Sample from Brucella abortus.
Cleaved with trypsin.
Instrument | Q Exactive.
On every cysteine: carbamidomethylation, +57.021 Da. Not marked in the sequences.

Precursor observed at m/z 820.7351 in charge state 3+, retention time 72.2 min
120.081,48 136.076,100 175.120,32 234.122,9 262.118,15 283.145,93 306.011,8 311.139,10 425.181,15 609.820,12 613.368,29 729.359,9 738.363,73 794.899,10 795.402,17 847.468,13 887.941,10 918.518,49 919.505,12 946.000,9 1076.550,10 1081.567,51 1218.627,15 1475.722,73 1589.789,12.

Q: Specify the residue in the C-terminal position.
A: Arginine (R)

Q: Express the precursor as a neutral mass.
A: From (m/z − 1.00728) × 3 we get 2459.183 Da.

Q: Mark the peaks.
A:
m/z 136.076: Imm-Y
m/z 283.145: a2
m/z 738.363: y12^2
m/z 1475.722: y12
m/z 1081.567: y9
m/z 918.518: y8
m/z 120.081: Imm-F
m/z 175.120: y1
m/z 613.368: y5
m/z 795.402: y13^2 M+1
m/z 1218.627: y10
m/z 425.181: b3
m/z 262.118: int(FN)
m/z 847.468: y7
m/z 609.820: y10^2
m/z 794.899: y13^2
m/z 311.139: b2
m/z 887.941: y15^2
m/z 234.122: int(FN-28)
m/z 729.359: y12-18^2

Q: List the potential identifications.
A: {"YFNFNSVLPCHYASFPIIDR": 0.99}

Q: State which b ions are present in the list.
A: b2 and b3.

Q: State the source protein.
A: UPF0173 metal-dependent hydrolase BruAb2_0628 (BruAb2_0628, Q577Z5), residues 188 to 207.

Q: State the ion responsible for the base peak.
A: Ion Imm-Y is the peak at m/z 136.076: the immonium ion of tyrosine.